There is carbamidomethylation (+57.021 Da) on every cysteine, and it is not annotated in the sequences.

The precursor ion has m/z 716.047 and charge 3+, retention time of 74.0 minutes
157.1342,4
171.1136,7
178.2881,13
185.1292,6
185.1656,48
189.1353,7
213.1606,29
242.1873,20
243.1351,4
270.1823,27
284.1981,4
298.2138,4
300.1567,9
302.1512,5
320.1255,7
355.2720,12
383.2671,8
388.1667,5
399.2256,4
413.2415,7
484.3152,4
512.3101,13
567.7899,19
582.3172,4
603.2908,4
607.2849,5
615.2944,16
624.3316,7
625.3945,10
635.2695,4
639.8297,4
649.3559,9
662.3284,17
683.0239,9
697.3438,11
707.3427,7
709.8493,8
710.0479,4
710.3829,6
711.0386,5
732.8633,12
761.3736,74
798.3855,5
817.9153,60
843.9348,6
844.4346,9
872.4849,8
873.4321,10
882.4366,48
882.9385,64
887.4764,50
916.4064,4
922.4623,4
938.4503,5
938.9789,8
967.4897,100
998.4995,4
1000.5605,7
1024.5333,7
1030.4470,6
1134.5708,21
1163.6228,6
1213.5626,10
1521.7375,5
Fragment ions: {"y17++": 967.49, "y13++": 761.37, "y15++ iso1": 882.94, "y14++": 817.92, "y7": 887.48, "a2": 185.17, "y15++": 882.44, "b2": 213.16, "b3": 270.18, "a3": 242.19, "y5": 662.33, "b5": 512.31, "a4": 355.27, "y12++": 732.86, "y11++": 697.34, "b6": 625.39, "y15-H2O++": 873.43, "y18+++": 683.02, "internal GLE": 300.16, "y16++": 938.98, "b4": 383.27, "y1": 189.14, "internal LGLE": 413.24, "internal LG": 171.11, "y8": 1000.56, "parent-H2O+++ iso1": 710.38, "y9": 1163.62, "y13": 1521.74, "internal LGL": 284.20, "internal LE": 243.14, "y9++": 582.32, "parent-H2O+++": 710.05, "a5": 484.32, "y10++": 639.83}
Interpretation: VLGLELGADDYLPKPFNDR[Methyl]
Estimated probability: 60%
Also possible: VLGLELGADDYLPKPFND[Methyl]R, 30%
Protein match: Transcriptional regulatory protein CpxR (cpxR, P0AE89)
Residues: 87-105
Organism: Escherichia coli
Precursor neutral mass: 2145.119 Da

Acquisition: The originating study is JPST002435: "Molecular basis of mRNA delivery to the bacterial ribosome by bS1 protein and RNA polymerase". Source species: Escherichia coli. The sample: fraction: peptide SEC fraction 8. Proteolysis: trypsin. Instrument = Orbitrap Fusion Lumos; fragmentation = HCD.